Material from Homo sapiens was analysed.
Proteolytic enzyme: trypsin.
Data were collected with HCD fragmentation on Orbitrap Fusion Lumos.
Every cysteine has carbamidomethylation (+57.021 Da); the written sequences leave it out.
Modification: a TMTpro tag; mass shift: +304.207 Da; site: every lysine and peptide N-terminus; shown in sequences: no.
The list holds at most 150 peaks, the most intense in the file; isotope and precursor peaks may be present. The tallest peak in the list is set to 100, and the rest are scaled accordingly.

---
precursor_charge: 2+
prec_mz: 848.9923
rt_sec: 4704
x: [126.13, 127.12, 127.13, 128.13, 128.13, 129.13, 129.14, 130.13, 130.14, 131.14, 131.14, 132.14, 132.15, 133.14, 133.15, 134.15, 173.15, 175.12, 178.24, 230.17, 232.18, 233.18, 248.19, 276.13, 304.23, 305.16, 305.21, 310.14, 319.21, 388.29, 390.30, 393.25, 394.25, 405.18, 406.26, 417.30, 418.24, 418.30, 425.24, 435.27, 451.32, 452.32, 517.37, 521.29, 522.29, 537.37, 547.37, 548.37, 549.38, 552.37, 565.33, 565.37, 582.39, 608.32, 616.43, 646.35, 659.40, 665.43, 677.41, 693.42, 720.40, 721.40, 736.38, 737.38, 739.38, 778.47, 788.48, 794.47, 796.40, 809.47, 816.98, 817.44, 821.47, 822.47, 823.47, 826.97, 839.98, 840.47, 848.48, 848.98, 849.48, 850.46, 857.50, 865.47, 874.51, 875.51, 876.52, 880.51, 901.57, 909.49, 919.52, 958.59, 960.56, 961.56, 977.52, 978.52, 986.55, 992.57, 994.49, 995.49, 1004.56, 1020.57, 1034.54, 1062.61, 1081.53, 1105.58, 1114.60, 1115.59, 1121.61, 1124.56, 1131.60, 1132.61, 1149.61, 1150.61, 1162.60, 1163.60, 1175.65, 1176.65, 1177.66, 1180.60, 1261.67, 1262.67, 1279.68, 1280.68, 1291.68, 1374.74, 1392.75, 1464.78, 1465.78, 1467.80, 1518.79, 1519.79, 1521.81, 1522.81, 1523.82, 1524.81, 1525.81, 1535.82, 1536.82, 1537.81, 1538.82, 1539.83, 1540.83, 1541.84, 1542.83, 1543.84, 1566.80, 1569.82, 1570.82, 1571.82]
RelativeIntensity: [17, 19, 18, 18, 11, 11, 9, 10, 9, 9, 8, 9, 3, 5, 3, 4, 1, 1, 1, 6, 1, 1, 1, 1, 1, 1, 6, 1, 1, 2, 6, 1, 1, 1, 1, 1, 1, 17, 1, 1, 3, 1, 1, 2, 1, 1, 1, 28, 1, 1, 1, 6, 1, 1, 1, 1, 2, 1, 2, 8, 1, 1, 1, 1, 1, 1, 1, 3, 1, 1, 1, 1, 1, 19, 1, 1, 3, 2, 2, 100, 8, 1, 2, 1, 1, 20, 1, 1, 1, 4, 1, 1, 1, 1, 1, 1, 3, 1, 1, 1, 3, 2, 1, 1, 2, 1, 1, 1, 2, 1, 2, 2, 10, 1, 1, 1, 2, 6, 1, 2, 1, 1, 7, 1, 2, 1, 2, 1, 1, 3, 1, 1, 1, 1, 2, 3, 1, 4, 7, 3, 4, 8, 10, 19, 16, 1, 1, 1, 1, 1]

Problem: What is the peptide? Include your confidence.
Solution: IFQEPTEPK (99%)

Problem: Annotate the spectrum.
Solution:
126.13 reporter ion
127.12 reporter ion
127.13 reporter ion
128.13 reporter ion
128.13 reporter ion
129.13 reporter ion
129.14 reporter ion
130.13 reporter ion
130.14 reporter ion
131.14 reporter ion
131.14 reporter ion
132.14 reporter ion
132.15 reporter ion
133.14 reporter ion
133.15 reporter ion
134.15 reporter ion
276.13 int(FQ)
305.21 tag ion
390.30 a1
405.18 int(FQE)
418.30 b1
451.32 y1
452.32 y1 isotope
537.37 a2
548.37 y2
549.38 y2 isotope
565.37 b2
659.40 y3-H2O
665.43 a3
677.41 y3
693.42 b3
778.47 y4
794.47 a4
822.47 b4
823.47 b4 isotope
839.98 precursor-H2O++
840.47 precursor-NH3++
857.50 y5-H2O
875.51 y5
876.52 y5 isotope
919.52 b5
986.55 y6-H2O
992.57 a6
1004.56 y6
1020.57 b6
1114.60 y7-H2O
1115.59 y7-NH3
1121.61 a7
1131.60 b7-H2O
1132.61 y7
1149.61 b7
1150.61 b7 isotope
1261.67 y8-H2O
1262.67 y8-H2O isotope
1279.68 y8
1280.68 y8 isotope

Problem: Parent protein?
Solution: Ribonucleoside-diphosphate reductase subunit M2 (RRM2, P31350), residues 51 to 59.

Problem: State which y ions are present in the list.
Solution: y1, y2, y3, y4, y5, y6, y7 and y8.

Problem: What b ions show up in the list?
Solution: b1, b2, b3, b4, b5, b6 and b7.

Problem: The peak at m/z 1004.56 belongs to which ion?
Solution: You are looking at y6 at m/z 1004.56, which corresponds to the last 6 residues (EPTEPK), charge 1+.